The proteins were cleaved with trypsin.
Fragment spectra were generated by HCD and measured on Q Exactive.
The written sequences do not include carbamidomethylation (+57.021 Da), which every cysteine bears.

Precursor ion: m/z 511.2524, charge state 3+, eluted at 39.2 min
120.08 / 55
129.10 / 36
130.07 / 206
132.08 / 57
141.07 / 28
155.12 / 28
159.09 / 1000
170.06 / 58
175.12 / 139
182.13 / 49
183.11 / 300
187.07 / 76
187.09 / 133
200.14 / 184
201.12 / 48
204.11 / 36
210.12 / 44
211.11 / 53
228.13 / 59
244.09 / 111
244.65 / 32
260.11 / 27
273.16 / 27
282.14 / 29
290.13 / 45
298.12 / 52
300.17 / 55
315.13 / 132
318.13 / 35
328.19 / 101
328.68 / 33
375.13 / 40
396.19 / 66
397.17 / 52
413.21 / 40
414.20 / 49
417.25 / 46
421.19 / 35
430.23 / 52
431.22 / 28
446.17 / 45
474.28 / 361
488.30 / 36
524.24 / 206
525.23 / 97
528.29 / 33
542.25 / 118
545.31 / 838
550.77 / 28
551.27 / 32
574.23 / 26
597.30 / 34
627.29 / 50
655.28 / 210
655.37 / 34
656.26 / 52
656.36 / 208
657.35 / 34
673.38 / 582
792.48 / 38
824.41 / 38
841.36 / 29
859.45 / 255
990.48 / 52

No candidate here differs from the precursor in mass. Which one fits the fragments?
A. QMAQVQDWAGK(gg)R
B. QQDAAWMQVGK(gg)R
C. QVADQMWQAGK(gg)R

Choose C, QVADQMWQAGK(gg)R. Matched b and y ions by option: 6 for A, 3 for B and 12 for C.

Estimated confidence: 99%
Peak identities:
m/z 159.09: W immonium
m/z 175.12: y1
m/z 187.07: int(AD)
m/z 200.14: a2
m/z 210.12: b2-18
m/z 211.11: b2-17
m/z 228.13: b2
m/z 244.09: int(DQ)
m/z 260.11: int(QM)
m/z 273.16: y4^2
m/z 282.14: b3-17
m/z 290.13: int(MW-28)
m/z 300.17: int(GK(gg))
m/z 315.13: int(ADQ)
m/z 318.13: int(MW)
m/z 328.68: y5-17^2
m/z 375.13: int(DQM)
m/z 396.19: b4-18
m/z 397.17: b4-17
m/z 414.20: b4
m/z 417.25: y2
m/z 430.23: y6^2
m/z 474.28: y3
m/z 524.24: b5-18
m/z 525.23: b5-17
m/z 528.29: y4-17
m/z 542.25: b5
m/z 545.31: y4
m/z 551.27: y8-17^2
m/z 655.28: b6-18
m/z 656.26: b6-17
m/z 673.38: y5
m/z 841.36: b7-18
m/z 859.45: y6
m/z 990.48: y7